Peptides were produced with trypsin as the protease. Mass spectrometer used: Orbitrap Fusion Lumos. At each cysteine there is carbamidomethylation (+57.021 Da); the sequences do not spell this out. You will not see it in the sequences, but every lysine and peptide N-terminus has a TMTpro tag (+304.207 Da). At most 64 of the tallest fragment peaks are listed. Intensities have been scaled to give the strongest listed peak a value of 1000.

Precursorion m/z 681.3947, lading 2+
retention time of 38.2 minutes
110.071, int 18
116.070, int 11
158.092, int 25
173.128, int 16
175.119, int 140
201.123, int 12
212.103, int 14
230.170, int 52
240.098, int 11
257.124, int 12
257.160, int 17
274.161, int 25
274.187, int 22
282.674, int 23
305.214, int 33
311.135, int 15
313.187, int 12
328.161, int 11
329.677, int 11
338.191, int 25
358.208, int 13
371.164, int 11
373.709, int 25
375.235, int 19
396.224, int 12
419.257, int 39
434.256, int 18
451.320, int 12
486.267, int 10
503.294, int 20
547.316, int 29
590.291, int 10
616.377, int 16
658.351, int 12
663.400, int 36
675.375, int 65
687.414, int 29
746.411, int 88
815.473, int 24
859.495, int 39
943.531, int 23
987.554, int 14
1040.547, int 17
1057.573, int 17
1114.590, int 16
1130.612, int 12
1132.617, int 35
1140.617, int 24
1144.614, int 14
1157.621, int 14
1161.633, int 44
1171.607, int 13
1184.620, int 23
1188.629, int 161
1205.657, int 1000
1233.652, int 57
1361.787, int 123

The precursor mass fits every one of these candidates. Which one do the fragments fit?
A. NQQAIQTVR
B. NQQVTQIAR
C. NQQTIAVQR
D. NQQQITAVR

Candidate A: NQQAIQTVR.

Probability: 99%
Peak annotations: 175.119 is y1 +R; 274.187 is y2 +V; 375.235 is y3 +T; 503.294 is y4 +Q; 616.377 is y5 +I; 687.414 is y6 +A; 815.473 is y7 +Q; 943.531 is y8 +Q; 419.257 is b1 +N; 547.316 is b2 +Q; 675.375 is b3 +Q; 746.411 is b4 +A; 859.495 is b5 +I; 987.554 is b6 +Q; 158.092 is y1-NH3; 257.160 is y2-NH3; 358.208 is y3-NH3; 486.267 is y4-NH3; 658.351 is b3-NH3; 1361.787 is precursor; 313.187 is QAI internal; 328.161 is QQA internal; 305.214 is cleaved tag